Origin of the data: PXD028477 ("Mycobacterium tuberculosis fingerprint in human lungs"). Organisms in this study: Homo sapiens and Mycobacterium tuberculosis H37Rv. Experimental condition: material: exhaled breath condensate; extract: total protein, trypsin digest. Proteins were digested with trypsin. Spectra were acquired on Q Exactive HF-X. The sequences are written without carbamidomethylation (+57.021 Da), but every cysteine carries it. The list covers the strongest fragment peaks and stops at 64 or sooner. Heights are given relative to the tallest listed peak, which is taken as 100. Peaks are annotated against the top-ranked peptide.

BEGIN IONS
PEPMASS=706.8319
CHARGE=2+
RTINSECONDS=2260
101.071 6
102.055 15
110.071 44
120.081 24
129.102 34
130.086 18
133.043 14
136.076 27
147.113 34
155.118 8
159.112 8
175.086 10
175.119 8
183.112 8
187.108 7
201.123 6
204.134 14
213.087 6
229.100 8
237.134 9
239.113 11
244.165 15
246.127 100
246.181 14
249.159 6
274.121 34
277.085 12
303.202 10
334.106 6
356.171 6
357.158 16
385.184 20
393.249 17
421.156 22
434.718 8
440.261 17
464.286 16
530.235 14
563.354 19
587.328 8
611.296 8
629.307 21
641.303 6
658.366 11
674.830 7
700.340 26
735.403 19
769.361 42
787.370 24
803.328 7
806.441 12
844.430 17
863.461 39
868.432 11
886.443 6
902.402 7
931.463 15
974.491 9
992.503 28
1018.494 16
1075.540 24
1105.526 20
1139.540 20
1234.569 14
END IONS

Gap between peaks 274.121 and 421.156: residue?
The two peaks differ by 147.035; this matches methionine (M) with oxidation, residue mass 147.035.

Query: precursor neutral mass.
1411.649 Da, found by subtracting 1.00728 from the m/z and multiplying the difference by 2.

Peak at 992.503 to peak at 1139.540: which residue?
Peak-to-peak difference 147.037; matches methionine (M) with oxidation, residue mass 147.035.

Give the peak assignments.
Imm-E 102.055; Imm-F 120.081; y1-H2O 129.102; y1-NH3 130.086; a1 133.043; y1 147.113; a2 246.127; y2 246.181; b2 274.121; int(M[Oxidation]E) 277.085; int(M[Oxidation]EG) 334.106; b3-CH4SO 357.158; y3 393.249; b3 421.156; y4 464.286; y5 563.354; precursor-CH4SO 2+ 674.830; y7 735.403; y8 806.441; y9 863.461; y10-H2O 974.491; y10 992.503; y11-CH4SO 1075.540; y11 1139.540

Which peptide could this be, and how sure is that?
CLM[Oxidation]EGAGDVAFVK (secure, 99%)
Probably mixed in: HTFSGVASVESSSGEAFHVGK/3 at m/z 707.34, with y2 204.134; b2 239.113; y3 303.202; y4 440.261; b5 530.235; y5 587.328; b6 629.307; y6 658.366; b7 700.340; b8 787.370; y8 844.430; b9 886.443; y9 931.463; y10 1018.494; y11 1105.526; y12 1234.569